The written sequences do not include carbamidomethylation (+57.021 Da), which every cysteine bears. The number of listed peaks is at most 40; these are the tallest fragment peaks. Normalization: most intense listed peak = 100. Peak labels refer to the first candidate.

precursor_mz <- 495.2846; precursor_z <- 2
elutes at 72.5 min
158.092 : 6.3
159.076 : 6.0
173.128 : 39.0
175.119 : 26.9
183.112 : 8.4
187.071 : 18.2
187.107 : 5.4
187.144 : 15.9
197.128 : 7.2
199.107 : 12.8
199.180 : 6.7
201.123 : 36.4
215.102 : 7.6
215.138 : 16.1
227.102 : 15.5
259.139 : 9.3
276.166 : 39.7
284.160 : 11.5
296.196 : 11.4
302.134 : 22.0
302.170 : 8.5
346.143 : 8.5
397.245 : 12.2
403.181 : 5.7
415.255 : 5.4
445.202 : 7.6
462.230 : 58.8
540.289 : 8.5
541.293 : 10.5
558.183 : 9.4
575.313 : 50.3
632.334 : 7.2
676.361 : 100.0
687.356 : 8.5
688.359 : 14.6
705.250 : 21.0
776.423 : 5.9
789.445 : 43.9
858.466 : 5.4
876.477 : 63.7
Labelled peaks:
m/z 676.361: y6
m/z 876.477: y8
m/z 462.230: y4
m/z 575.313: y5
m/z 789.445: y7
m/z 276.166: y2
m/z 173.128: a2
m/z 201.123: b2
m/z 175.119: y1
m/z 187.071: int GE
m/z 215.138: int IT
m/z 187.144: int IT-CO
m/z 397.245: b4-H2O
m/z 284.160: int SIT-H2O
m/z 296.196: b3-H2O
m/z 259.139: y2-NH3
m/z 302.170: int SIT
m/z 183.112: b2-H2O
m/z 445.202: y4-NH3
m/z 197.128: int IT-H2O
m/z 158.092: y1-NH3
m/z 159.076: int GE-CO
m/z 858.466: y8-H2O
m/z 415.255: b4
ID: ISITIGETR - 99%
PTMs: none; Chemical formula: C42H76N12O15; Precursor mass error: -0.7 ppm; Backbone bonds with an ion: 7 of 8; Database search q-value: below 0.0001; Measured neutral mass: 988.555 Da; Stretches of unproven order: G6-E7

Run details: The study's record names Alteromonas macleodii and Ruegeria pomeroyi DSS-3. Recorded for this sample: strain: DSS-3; material: cells; medium: acetate. Cleaved with trypsin. Data were collected on Orbitrap Fusion.